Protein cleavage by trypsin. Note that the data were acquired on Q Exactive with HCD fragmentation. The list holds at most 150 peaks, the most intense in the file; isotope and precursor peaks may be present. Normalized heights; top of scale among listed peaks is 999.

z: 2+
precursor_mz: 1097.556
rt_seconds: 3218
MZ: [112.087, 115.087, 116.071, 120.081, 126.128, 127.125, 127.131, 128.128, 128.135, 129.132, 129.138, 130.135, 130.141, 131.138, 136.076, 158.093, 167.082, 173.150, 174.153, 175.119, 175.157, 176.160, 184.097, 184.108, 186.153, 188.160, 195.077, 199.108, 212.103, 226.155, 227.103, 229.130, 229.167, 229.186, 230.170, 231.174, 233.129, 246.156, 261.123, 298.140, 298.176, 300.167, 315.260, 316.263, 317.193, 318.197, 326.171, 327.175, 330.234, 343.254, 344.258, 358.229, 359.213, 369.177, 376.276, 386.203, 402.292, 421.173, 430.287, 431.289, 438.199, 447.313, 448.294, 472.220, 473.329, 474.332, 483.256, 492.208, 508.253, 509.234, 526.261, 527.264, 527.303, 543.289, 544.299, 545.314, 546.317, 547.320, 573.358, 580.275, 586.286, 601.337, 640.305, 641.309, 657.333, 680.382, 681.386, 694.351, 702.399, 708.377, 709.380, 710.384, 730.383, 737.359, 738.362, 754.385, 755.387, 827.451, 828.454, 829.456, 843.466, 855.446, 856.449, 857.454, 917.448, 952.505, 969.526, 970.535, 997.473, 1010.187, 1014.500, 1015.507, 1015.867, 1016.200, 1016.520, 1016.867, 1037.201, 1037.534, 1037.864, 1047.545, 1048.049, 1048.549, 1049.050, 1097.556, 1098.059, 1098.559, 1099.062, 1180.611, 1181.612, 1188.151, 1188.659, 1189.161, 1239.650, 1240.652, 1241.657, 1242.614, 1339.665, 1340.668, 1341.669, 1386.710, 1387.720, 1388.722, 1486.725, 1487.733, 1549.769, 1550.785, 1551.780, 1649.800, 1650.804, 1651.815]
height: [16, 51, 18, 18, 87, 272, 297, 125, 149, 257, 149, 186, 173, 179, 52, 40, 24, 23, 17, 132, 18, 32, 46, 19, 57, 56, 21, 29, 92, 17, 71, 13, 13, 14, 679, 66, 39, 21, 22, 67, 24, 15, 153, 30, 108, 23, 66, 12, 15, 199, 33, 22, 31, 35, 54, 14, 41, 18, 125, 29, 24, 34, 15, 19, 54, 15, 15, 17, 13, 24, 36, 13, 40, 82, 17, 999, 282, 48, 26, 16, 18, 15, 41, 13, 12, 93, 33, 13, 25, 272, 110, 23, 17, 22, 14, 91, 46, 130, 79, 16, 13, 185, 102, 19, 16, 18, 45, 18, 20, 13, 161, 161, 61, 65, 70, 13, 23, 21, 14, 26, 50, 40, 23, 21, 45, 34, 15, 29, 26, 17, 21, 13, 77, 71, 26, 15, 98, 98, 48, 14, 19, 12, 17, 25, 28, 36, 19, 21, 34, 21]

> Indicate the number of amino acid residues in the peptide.
A total of 16 residues.

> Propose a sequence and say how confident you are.
(tmt)-LSDYFPK(succ)PYPNPEAAR (0.90)

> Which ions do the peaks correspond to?
y1 (175.119); y2 (246.156); y3 (317.193); y5 (543.289); y6 (657.333); y7 (754.385); y8 (917.448); y9 (1014.500); y10 (1242.614); y11 (1339.665); y12 (1486.725); y13 (1649.800); b1 (343.254); b2 (430.287); b3 (545.314); b4 (708.377); b5 (855.446); b6 (952.505); b7 (1180.611); y1-NH3 (158.093); y2-NH3 (229.130); y3-NH3 (300.167); y5-NH3 (526.261); y6-NH3 (640.305); y7-NH3 (737.359); y9-NH3 (997.473); b3-H2O (527.303); a1 (315.260); a2 (402.292); a4 (680.382); a5 (827.451); precursor++ (1097.556); internal PN-CO (184.108); internal PE-CO (199.108); internal PN (212.103); internal PE (227.103); internal PY-CO (233.129); internal PY (261.123); internal PEA (298.140); internal PK(succ)-CO (298.176); internal PK(succ) (326.171); internal PEAA (369.177); internal PNPE (438.199); internal PYPN (472.220); internal PNPEA (509.234); internal PNPEAA (580.275); internal PK(succ)PY (586.286); immonium R-NH3 (112.087); immonium F (120.081); immonium Y (136.076); whole tag (230.170); reporter ion (126.128); reporter ion (127.125); reporter ion (127.131); reporter ion (128.128); reporter ion (128.135); reporter ion (129.132); reporter ion (129.138); reporter ion (130.135); reporter ion (130.141); reporter ion (131.138); whole tag isotope (231.174); a1 isotope (316.263); y3 isotope (318.197); internal PK(succ) isotope (327.175); b1 isotope (344.258); b2 isotope (431.289); y5-NH3 isotope (527.264); b3 isotope (546.317); b3 2nd isotope (547.320); y6-NH3 isotope (641.309); a4 isotope (681.386); b4 isotope (709.380); b4 2nd isotope (710.384); y7-NH3 isotope (738.362); y7 isotope (755.387); a5 isotope (828.454); a5 2nd isotope (829.456); b5 isotope (856.449); b5 2nd isotope (857.454); y9 isotope (1015.507); precursor++ isotope (1098.059); precursor++ 2nd isotope (1098.559); precursor++ 3rd isotope (1099.062); b7 isotope (1181.612); y11 isotope (1340.668); y11 2nd isotope (1341.669); y12 isotope (1487.733); y13 isotope (1650.804); y13 2nd isotope (1651.815)

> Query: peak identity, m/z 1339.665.
The peak at m/z 1339.665 is y11: the last 11 residues (PKPYPNPEAAR), charge 1+.

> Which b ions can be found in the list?
b1, b2, b3, b4, b5, b6 and b7.

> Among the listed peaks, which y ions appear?
y1, y2, y3, y5, y6, y7, y8, y9, y10, y11, y12 and y13.

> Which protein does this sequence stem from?
Cytochrome c1, heme protein, mitochondrial (Cyc1, Q9D0M3), residues 171 to 186.